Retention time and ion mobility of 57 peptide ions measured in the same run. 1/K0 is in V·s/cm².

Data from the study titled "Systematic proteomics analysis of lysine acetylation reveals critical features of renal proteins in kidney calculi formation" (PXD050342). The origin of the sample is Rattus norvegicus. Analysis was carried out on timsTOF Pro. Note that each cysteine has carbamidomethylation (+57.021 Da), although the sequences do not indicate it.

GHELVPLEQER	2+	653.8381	26.5	0.966
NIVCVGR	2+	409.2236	17.6	0.793
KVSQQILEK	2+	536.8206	10.8	0.904
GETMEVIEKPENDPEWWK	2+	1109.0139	56.7	1.242
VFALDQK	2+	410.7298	26.4	0.794
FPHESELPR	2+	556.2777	20.6	0.903
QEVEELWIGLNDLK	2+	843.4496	79.4	1.102
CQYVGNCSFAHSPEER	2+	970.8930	21.8	1.135
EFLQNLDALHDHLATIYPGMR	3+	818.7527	77.1	1.034
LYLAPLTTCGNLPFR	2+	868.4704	78.6	1.141
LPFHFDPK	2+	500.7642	41.6	0.867
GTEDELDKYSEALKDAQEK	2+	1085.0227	44.6	1.229
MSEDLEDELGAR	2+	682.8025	40.6	0.968
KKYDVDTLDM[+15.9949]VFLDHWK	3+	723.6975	65.0	0.973
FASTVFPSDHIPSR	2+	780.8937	42.4	1.121
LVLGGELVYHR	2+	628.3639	45.8	1.014
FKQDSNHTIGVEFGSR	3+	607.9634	26.3	0.896
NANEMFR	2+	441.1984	16.6	0.789
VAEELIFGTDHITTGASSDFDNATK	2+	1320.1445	62.6	1.353
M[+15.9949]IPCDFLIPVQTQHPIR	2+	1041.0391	67.1	1.319
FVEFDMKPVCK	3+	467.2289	43.4	0.828
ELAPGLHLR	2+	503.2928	32.7	0.888
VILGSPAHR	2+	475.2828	13.1	0.882
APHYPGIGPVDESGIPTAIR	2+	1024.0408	56.5	1.210
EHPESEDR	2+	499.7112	4.4	0.836
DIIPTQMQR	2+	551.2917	36.5	0.853
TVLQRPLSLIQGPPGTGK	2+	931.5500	55.3	1.183
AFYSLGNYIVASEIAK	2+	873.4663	78.4	1.166
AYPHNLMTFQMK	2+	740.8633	46.3	1.056
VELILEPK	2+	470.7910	46.7	0.830
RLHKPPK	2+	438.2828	4.0	0.800
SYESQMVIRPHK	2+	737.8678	17.0	1.051
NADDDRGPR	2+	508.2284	6.1	0.847
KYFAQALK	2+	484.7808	17.6	0.862
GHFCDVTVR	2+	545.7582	15.0	0.902
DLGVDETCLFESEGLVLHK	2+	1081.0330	76.3	1.291
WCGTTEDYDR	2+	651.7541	17.7	0.959
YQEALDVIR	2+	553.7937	39.9	0.926
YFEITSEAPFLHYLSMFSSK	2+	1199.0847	82.3	1.284
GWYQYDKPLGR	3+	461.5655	35.1	0.818
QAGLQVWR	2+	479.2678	35.9	0.840
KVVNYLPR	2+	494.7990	19.9	0.890
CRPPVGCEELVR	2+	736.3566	23.1	1.031
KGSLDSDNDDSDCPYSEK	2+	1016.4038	11.0	1.146
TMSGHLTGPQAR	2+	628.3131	10.0	0.957
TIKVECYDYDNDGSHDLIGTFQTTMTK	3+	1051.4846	61.0	1.109
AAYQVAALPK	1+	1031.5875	33.0	1.363
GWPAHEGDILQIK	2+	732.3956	49.7	1.058
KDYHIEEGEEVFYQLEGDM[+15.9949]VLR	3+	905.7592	69.3	1.026
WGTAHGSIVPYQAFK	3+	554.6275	50.2	0.868
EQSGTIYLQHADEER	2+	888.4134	22.1	1.116
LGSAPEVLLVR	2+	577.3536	55.4	0.911
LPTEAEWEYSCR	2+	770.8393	41.7	1.034
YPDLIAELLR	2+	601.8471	81.1	0.957
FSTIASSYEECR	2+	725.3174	31.7	1.019
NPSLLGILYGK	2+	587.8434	76.9	0.919
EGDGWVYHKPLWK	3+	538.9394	39.1	0.795